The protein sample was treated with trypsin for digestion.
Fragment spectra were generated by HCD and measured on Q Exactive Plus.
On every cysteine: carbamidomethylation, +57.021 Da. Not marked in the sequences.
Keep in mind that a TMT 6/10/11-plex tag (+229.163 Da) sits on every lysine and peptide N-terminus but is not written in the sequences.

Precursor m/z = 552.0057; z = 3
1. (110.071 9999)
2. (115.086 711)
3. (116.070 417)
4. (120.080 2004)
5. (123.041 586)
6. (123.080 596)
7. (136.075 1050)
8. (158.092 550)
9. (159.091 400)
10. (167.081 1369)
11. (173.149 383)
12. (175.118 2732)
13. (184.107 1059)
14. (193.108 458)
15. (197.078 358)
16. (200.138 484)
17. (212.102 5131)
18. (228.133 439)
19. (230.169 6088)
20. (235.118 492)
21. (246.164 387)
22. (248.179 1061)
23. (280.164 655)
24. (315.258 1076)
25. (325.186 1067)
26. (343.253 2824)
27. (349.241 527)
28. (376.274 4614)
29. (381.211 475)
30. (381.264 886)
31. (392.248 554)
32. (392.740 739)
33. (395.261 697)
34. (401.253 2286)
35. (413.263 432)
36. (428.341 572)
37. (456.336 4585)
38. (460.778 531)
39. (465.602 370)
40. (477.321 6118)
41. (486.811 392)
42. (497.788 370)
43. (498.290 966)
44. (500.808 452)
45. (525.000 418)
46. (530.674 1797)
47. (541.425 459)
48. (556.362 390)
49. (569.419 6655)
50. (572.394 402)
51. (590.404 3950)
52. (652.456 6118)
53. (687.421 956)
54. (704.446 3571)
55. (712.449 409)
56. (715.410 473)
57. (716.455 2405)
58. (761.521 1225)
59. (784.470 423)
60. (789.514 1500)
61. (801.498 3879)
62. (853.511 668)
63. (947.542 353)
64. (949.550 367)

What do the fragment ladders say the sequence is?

Precursor record: m/z 552.0057 | charge 3+ | neutral mass 1652.995 Da.

From a start of water plus a proton (19.018), the y ions read from the C-terminal end:
y1 376.274: +357.256 = K(+229.16)
y2 477.321: +101.047 = T
y3 590.404: +113.083 = L/I
y4 704.446: +114.042 = N
y5 801.498: +97.052 = P
Remainder from the last y ion to MH+: 852.50 = residues not identified by this step

b ions read from the N-terminal end; the starting point is a proton (1.007):
b1 343.253: +342.246 = L/I with the terminal +229.16
b2 456.336: +113.083 = L/I
b3 569.419: +113.083 = L/I
b4 716.455: +147.036 = M(+15.99)
b5 853.511: +137.056 = H

Spectrum assigned to LLLM(ox)HPNLTK (calc. 1653.005 Da). The mass differences alone cannot distinguish L from I.

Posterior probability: 99%
Fragment matches: 376.274 -> y1, 477.321 -> y2, 590.404 -> y3, 704.446 -> y4, 801.498 -> y5, 401.253 -> y5^2+, 343.253 -> b1, 456.336 -> b2, 569.419 -> b3, 716.455 -> b4, 853.511 -> b5, 572.394 -> y3-H2O, 687.421 -> y4-NH3, 784.470 -> y5-NH3, 392.248 -> y5-H2O^2+, 392.740 -> y5-NH3^2+, 460.778 -> y6-H2O^2+, 652.456 -> b4-CH4SO, 789.514 -> b5-CH4SO, 315.258 -> a1, 428.341 -> a2, 541.425 -> a3, 530.674 -> parent-CH4SO^3+, 184.107 -> int. PN-CO, 200.138 -> int. NL-CO, 212.102 -> int. PN, 228.133 -> int. NL, 235.118 -> int. HP, 325.186 -> int. PNL, 110.071 -> Imm-H, 230.169 -> whole tag